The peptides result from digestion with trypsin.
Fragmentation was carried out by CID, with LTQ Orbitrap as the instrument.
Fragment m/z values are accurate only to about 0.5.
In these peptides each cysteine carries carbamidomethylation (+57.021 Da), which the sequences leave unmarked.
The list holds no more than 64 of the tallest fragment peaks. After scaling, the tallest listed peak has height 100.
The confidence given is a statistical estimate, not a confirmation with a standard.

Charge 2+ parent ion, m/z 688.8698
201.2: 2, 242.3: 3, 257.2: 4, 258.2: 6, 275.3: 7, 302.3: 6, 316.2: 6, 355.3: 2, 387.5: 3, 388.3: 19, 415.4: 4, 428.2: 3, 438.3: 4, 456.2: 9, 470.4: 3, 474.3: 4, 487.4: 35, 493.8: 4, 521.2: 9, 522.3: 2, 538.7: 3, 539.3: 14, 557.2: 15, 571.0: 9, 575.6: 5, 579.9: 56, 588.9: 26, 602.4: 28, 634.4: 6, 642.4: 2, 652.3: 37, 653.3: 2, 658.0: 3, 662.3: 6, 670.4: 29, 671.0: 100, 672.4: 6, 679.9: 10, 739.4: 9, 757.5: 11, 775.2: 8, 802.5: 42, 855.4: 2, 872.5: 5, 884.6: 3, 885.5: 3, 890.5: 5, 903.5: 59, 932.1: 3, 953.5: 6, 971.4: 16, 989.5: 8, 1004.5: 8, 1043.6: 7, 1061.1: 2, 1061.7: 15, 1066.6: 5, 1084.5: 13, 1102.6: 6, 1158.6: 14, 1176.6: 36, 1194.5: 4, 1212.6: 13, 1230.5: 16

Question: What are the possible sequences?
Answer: SIDGTTLSDVLQK
P(correct): 0.99

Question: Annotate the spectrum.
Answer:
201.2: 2 [b2], 242.3: 3 [?], 257.2: 4 [y2-H2O], 258.2: 6 [y2-NH3], 275.3: 7 [y2], 302.3: 6 [?], 316.2: 6 [b3], 355.3: 2 [b4-H2O], 387.5: 3 [?], 388.3: 19 [y3], 415.4: 4 [?], 428.2: 3 [?], 438.3: 4 [?], 456.2: 9 [b5-H2O], 470.4: 3 [y4-NH3], 474.3: 4 [b5], 487.4: 35 [y4], 493.8: 4 [?], 521.2: 9 [?], 522.3: 2 [?], 538.7: 3 [?], 539.3: 14 [?], 557.2: 15 [b6-H2O], 571.0: 9 [?], 575.6: 5 [?], 579.9: 56 [y11-H2O(2+)], 588.9: 26 [y11(2+)], 602.4: 28 [y5], 634.4: 6 [?], 642.4: 2 [?], 652.3: 37 [?], 653.3: 2 [?], 658.0: 3 [?], 662.3: 6 [?], 670.4: 29 [b7-H2O], 671.0: 100 [?], 672.4: 6 [y6-NH3], 679.9: 10 [precursor-H2O(2+)], 739.4: 9 [?], 757.5: 11 [b8-H2O], 775.2: 8 [?], 802.5: 42 [y7], 855.4: 2 [?], 872.5: 5 [b9-H2O], 884.6: 3 [?], 885.5: 3 [?], 890.5: 5 [b9], 903.5: 59 [y8], 932.1: 3 [?], 953.5: 6 [?], 971.4: 16 [?], 989.5: 8 [b10], 1004.5: 8 [y9], 1043.6: 7 [y10-H2O], 1061.1: 2 [?], 1061.7: 15 [y10], 1066.6: 5 [?], 1084.5: 13 [?], 1102.6: 6 [b11], 1158.6: 14 [y11-H2O], 1176.6: 36 [y11], 1194.5: 4 [?], 1212.6: 13 [b12-H2O], 1230.5: 16 [?]